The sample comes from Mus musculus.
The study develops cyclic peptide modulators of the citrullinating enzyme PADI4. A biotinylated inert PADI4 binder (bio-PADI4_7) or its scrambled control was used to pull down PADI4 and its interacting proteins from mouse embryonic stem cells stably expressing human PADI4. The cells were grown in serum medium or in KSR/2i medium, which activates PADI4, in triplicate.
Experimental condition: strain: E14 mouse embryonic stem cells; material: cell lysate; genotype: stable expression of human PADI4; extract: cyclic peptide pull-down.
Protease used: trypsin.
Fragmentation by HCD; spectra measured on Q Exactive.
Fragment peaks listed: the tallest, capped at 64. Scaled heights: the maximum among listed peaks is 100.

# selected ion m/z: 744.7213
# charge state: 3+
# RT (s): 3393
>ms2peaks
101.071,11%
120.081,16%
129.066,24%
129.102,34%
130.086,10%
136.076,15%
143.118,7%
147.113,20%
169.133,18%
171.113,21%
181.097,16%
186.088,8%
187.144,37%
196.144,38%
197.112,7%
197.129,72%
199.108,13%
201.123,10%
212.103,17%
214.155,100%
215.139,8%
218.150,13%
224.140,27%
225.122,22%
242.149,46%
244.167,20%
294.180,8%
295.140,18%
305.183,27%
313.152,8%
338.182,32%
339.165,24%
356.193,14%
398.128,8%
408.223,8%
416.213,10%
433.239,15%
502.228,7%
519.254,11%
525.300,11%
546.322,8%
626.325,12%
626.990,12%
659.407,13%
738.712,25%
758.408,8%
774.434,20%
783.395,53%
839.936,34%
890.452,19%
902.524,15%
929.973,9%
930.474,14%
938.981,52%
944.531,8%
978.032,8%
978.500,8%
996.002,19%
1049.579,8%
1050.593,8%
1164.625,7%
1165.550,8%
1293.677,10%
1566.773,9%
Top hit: QINPTLGSQEDFKDLLQSAK [secure, 99%]
Mods: none
Theoretical neutral mass: 2231.1434 Da
Explained intensity: 81%
Bonds covered: 16 of 19
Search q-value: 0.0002
Measured neutral mass: 2231.142 Da
Fragment annotation:
ion	m/z
a1	101.071
Imm-F	120.081
y1-H2O	129.102
y1-NH3	130.086
internal LG-CO	143.118
y1	147.113
internal LG	171.113
internal PT-H2O	181.097
internal TL-CO	187.144
internal TL-H2O	197.129
internal PT	199.108
y2-NH3	201.123
internal NP	212.103
a2	214.155
internal TL	215.139
y2	218.150
b2-H2O	224.140
b2-NH3	225.122
b2	242.149
internal NPT-H2O	295.140
y3	305.183
internal NPT	313.152
b3-H2O	338.182
b3-NH3	339.165
b3	356.193
y4-NH3	416.213
y4	433.239
y9²⁺	525.300
y5	546.322
y17³⁺	626.325
y6	659.407
precursor-H2O³⁺	738.712
y7	774.434
y14²⁺	783.395
y15²⁺	839.936
y16²⁺	890.452
y8	902.524
y17-H2O²⁺	929.973
y17-NH3²⁺	930.474
y17²⁺	938.981
y18²⁺	996.002
y9	1049.579
y10	1164.625
b11-H2O	1165.550
y11	1293.677